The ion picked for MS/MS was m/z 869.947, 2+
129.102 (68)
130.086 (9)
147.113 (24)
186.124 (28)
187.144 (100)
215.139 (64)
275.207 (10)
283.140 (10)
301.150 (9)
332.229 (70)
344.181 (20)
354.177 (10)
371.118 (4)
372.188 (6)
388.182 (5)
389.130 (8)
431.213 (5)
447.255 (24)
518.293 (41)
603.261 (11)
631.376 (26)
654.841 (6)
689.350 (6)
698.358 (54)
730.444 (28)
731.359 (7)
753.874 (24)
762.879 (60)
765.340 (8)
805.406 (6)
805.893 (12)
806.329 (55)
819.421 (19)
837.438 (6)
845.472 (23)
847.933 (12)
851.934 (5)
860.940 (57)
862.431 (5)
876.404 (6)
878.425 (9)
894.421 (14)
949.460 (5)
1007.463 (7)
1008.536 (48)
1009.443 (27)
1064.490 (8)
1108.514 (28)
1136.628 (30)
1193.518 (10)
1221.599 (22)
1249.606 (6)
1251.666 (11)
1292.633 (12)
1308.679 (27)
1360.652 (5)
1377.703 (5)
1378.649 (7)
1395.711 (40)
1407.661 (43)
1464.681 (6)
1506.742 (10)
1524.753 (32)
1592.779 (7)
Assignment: TLESGDKYDVIADGKK
Confidence in the match: almost certain, 99%
Molecular formula: C75H123N19O28
Backbone bonds with an ion: 15 of 15
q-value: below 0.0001
Organism: Homo sapiens
Fragment assignments:
129.102 (68) <y_1-H2O>
130.086 (9) <y_1-NH3>
147.113 (24) <y_1>
186.124 (28) <GK internal>
187.144 (100) <a_2>
215.139 (64) <b_2>
275.207 (10) <y_2>
283.140 (10) <?>
301.150 (9) <GDK internal>
332.229 (70) <y_3>
344.181 (20) <b_3>
354.177 (10) <?>
371.118 (4) <?>
372.188 (6) <ADGK internal>
388.182 (5) <SGDK internal>
389.130 (8) <ESGD internal>
431.213 (5) <b_4>
447.255 (24) <y_4>
518.293 (41) <y_5>
603.261 (11) <b_6>
631.376 (26) <y_6>
654.841 (6) <y_12²⁺>
689.350 (6) <y_13-H2O²⁺>
698.358 (54) <y_13²⁺>
730.444 (28) <y_7>
731.359 (7) <b_7>
753.874 (24) <y_14-H2O²⁺>
762.879 (60) <y_14²⁺>
765.340 (8) <?>
805.406 (6) <?>
805.893 (12) <?>
806.329 (55) <?>
819.421 (19) <y_15²⁺>
837.438 (6) <?>
845.472 (23) <y_8>
847.933 (12) <?>
851.934 (5) <?>
860.940 (57) <precursor-H2O²⁺>
862.431 (5) <?>
876.404 (6) <b_8-H2O>
878.425 (9) <?>
894.421 (14) <b_8>
949.460 (5) <?>
1007.463 (7) <?>
1008.536 (48) <y_9>
1009.443 (27) <b_9>
1064.490 (8) <?>
1108.514 (28) <b_10>
1136.628 (30) <y_10>
1193.518 (10) <?>
1221.599 (22) <b_11>
1249.606 (6) <?>
1251.666 (11) <y_11>
1292.633 (12) <b_12>
1308.679 (27) <y_12>
1360.652 (5) <?>
1377.703 (5) <y_13-H2O>
1378.649 (7) <?>
1395.711 (40) <y_13>
1407.661 (43) <b_13>
1464.681 (6) <b_14>
1506.742 (10) <y_14-H2O>
1524.753 (32) <y_14>
1592.779 (7) <b_15>

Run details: Source species: Homo sapiens. The sample: material: right atrium biopsy; clinical group: mitral valve regurgitation; fraction: 6. Proteins were subjected to digestion with trypsin. Acquisition: HCD on Q Exactive.